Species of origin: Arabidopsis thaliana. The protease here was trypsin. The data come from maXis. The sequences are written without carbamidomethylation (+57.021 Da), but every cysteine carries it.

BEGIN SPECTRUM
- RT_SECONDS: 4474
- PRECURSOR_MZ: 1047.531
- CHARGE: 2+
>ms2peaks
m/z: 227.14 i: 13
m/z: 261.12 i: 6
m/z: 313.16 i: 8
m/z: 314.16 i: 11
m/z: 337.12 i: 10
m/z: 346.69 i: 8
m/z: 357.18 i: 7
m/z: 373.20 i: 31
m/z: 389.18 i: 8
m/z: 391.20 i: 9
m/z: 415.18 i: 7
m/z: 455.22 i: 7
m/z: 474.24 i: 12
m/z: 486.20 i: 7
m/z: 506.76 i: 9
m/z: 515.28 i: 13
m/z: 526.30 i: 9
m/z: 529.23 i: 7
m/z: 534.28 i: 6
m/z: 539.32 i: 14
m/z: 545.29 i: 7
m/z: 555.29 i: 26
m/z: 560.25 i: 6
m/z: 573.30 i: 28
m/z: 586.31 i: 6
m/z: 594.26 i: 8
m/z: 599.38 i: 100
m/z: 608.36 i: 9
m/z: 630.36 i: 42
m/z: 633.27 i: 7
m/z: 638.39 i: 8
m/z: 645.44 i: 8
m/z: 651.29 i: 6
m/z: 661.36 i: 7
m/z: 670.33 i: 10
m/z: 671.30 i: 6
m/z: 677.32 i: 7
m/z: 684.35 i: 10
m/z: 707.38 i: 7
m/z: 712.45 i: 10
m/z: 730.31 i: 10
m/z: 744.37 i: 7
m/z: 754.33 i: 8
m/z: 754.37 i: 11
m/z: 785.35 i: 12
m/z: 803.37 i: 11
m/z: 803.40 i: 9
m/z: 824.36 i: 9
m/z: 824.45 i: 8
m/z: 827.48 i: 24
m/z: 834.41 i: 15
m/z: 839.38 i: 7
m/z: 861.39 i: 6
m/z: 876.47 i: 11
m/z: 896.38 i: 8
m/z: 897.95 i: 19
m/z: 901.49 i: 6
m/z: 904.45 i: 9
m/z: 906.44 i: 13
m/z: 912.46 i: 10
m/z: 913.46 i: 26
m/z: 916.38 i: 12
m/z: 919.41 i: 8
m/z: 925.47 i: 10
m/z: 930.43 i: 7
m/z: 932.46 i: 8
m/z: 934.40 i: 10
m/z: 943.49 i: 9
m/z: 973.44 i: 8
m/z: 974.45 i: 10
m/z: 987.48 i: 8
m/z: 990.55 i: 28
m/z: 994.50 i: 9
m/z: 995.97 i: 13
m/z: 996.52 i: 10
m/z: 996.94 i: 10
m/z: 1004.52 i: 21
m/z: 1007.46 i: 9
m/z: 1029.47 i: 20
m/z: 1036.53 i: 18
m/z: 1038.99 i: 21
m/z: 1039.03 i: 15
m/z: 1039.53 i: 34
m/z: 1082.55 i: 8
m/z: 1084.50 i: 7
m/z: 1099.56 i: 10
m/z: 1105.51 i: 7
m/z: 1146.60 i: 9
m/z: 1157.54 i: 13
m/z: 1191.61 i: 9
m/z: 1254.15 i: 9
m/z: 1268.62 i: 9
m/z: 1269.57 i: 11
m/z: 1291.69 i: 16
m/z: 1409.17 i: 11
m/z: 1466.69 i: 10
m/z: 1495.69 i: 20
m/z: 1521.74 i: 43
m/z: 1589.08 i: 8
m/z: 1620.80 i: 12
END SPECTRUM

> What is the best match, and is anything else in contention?
MLQTVDDMLGYDIPELLK, 0.99

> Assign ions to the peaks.
373.20: b3 | 474.24: b4 | 515.28: y9-H2O++ | 555.29: b5-H2O | 573.30: b5 | 599.38: y5 | 670.33: b6-H2O | 671.30: b6-NH3 | 712.45: y6 | 785.35: b7-H2O | 803.37: b7 | 827.48: y7 | 916.38: b8-H2O | 925.47: y16++ | 934.40: b8 | 990.55: y8 | 1029.47: b9-H2O | 1039.03: precursor-NH3++ | 1039.53: precursor-NH3++ M+1 | 1291.69: y11 | 1495.69: b13 | 1521.74: y13 | 1620.80: y14